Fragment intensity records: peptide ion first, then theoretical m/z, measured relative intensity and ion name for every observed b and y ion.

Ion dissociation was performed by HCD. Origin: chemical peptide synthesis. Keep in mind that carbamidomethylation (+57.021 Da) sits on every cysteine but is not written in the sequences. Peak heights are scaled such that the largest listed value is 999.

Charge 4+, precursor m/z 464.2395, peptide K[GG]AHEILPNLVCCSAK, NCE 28
625.243 | 999 = y5
509.277 | 460 = b8(2+)
806.452 | 370 = b6
724.312 | 300 = y6
452.256 | 200 = b7(2+)
403.730 | 160 = b6(2+)
565.819 | 160 = b9(2+)
1017.548 | 130 = b8
693.368 | 110 = b5
465.213 | 90 = y4
313.125 | 70 = y5(2+)
147.113 | 50 = y1
305.182 | 50 = y3
362.659 | 40 = y6(2+)
837.396 | 40 = y7
347.188 | 30 = b5(2+)
218.150 | 20 = y2
580.284 | 20 = b4
419.202 | 10 = y7(2+)
451.241 | 10 = b3
463.915 | 10 = b11(3+)
524.749 | 10 = y9(2+)

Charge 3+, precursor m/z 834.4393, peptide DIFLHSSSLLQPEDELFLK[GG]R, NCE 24
630.833 | 999 = y9(2+)
1260.658 | 919 = y9
1241.652 | 569 = b11
1113.594 | 400 = b10
1000.510 | 350 = b9
677.409 | 270 = y4
557.301 | 220 = b10(2+)
1034.563 | 190 = y7
530.341 | 130 = y3
790.493 | 110 = y5
417.257 | 100 = y2
887.426 | 100 = b8
626.330 | 90 = b5
500.759 | 80 = b9(2+)
856.412 | 80 = b15(2+)
1163.605 | 70 = y8
175.119 | 60 = y1
229.118 | 60 = b2
912.954 | 60 = b16(2+)

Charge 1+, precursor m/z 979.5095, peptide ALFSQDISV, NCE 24
775.398 | 999 = b7
662.314 | 829 = b6
862.430 | 380 = b8
547.287 | 170 = b5
648.320 | 130 = y6
332.197 | 100 = b3
795.388 | 100 = y7
561.288 | 70 = y5
419.229 | 60 = b4
185.128 | 20 = b2
205.118 | 20 = y2

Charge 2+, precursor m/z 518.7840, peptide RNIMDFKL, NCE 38
630.303 | 999 = b5
777.371 | 120 = b6
260.197 | 70 = y2
384.235 | 70 = b3
515.276 | 50 = b4
132.102 | 40 = y1
271.151 | 30 = b2
407.265 | 20 = y3
905.466 | 20 = b7

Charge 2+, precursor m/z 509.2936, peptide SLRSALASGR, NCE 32
661.363 | 999 = y7
699.415 | 460 = b7
175.119 | 420 = y1
503.294 | 340 = y5
843.468 | 320 = b9
357.224 | 290 = b3
574.331 | 290 = y6
201.123 | 280 = b2
390.210 | 270 = y4
628.378 | 230 = b6
786.447 | 230 = b8
409.236 | 150 = y8(2+)
319.172 | 120 = y3
232.140 | 80 = y2
465.778 | 80 = y9(2+)
515.294 | 80 = b5
444.257 | 60 = b4

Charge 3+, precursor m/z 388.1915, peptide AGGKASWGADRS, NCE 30
505.237 | 999 = y5
778.348 | 350 = y7
849.385 | 330 = y8
377.178 | 300 = y3
448.215 | 260 = y4
314.182 | 250 = b4
262.151 | 230 = y2
546.265 | 200 = y11(2+)
691.316 | 200 = y6
129.066 | 160 = b2
472.251 | 110 = b6
106.050 | 60 = y1
489.244 | 60 = y9(2+)
517.754 | 60 = y10(2+)
385.219 | 50 = b5
224.611 | 30 = y4(2+)
253.122 | 20 = y5(2+)
715.352 | 20 = b8

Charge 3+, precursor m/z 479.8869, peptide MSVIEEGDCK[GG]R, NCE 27
1007.421 | 999 = y7
560.756 | 979 = y8(2+)
878.378 | 899 = y6
749.336 | 829 = y5
653.806 | 669 = y10(2+)
219.080 | 440 = b2
577.287 | 350 = y3
610.290 | 340 = y9(2+)
692.314 | 290 = y4
1120.505 | 280 = y8
504.214 | 230 = y7(2+)
318.148 | 200 = b3
175.119 | 150 = y1
439.693 | 120 = y6(2+)
346.661 | 110 = y4(2+)
417.257 | 110 = y2
375.172 | 100 = y5(2+)
289.147 | 70 = y3(2+)
431.232 | 50 = b4
560.275 | 40 = b5
861.366 | 40 = b8

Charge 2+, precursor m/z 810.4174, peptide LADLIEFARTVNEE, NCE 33
300.155 | 999 = b3
1094.511 | 539 = y9
413.239 | 300 = b4
965.469 | 290 = y8
1207.595 | 250 = y10
818.400 | 180 = y7
185.128 | 150 = b2
747.363 | 110 = y6
1435.706 | 60 = y12
391.146 | 50 = y3
1229.689 | 50 = b11
1320.679 | 40 = y11
148.060 | 30 = y1
526.324 | 30 = b5
1029.573 | 30 = b9
1343.732 | 30 = b12
277.103 | 20 = y2
515.290 | 20 = b9(2+)
1130.620 | 20 = b10
1506.743 | 20 = y13
655.366 | 10 = b6

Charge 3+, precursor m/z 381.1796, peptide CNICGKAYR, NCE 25
377.687 | 999 = y6(2+)
434.229 | 769 = y7(2+)
491.250 | 599 = y8(2+)
409.219 | 470 = y3
297.672 | 420 = y5(2+)
594.336 | 300 = y5
754.366 | 270 = y6
175.119 | 230 = y1
338.182 | 120 = y2
275.081 | 110 = b2
388.165 | 70 = b3
269.161 | 60 = y4(2+)
537.314 | 60 = y4

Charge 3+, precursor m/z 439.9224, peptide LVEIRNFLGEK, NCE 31
553.304 | 999 = y9(2+)
602.838 | 609 = y10(2+)
488.782 | 290 = y8(2+)
147.113 | 230 = y1
333.177 | 140 = y3
213.160 | 100 = b2
446.261 | 50 = y4
872.499 | 50 = b7
276.155 | 40 = y2
432.240 | 20 = y7(2+)
593.329 | 20 = y5
707.372 | 20 = y6
863.473 | 20 = y7
976.557 | 20 = y8

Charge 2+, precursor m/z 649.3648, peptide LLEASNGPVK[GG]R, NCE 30
1071.554 | 999 = y9
871.474 | 949 = y7
942.512 | 899 = y8
227.175 | 829 = b2
670.399 | 659 = y5
784.442 | 579 = y6
613.378 | 370 = y4
356.218 | 340 = b3
592.823 | 280 = y10(2+)
175.119 | 270 = y1
427.255 | 160 = b4
536.281 | 160 = y9(2+)
417.257 | 150 = y2
436.241 | 70 = y7(2+)
514.287 | 70 = b5
392.725 | 60 = y6(2+)